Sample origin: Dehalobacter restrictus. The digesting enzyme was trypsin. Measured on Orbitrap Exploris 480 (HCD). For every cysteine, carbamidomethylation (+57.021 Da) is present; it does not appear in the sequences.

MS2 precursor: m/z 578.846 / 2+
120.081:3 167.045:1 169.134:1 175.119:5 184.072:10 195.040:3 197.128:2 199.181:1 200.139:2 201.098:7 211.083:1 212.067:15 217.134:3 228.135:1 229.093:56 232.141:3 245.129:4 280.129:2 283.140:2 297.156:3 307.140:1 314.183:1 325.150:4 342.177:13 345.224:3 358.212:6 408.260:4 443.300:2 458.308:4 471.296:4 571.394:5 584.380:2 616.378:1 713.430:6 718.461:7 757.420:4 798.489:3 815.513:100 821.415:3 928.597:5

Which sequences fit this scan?
#1 NNIPFLLLGR (prob. 99%)

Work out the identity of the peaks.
[(815.513, "y7"), (229.093, "b2"), (212.067, "b2-NH3"), (342.177, "b3"), (718.461, "y6"), (201.098, "a2"), (358.212, "internal IPF"), (928.597, "y8"), (175.119, "y1"), (571.394, "y5"), (458.308, "y4"), (471.296, "internal IPFL"), (325.150, "b3-NH3"), (408.260, "y7++"), (245.129, "internal PF"), (798.489, "y7-NH3"), (345.224, "y3"), (217.134, "internal PF-CO"), (120.081, "imm F"), (232.141, "y2"), (584.380, "internal PFLLL"), (200.139, "internal NI-CO"), (211.083, "b2-H2O"), (228.135, "internal NI"), (314.183, "a3")]

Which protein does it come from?
UDP-N-acetylenolpyruvoylglucosamine reductase (murB, A0A857DIM5), residues 50 to 59.

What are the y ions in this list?
y1, y2, y3, y4, y5, y6, y7 and y8.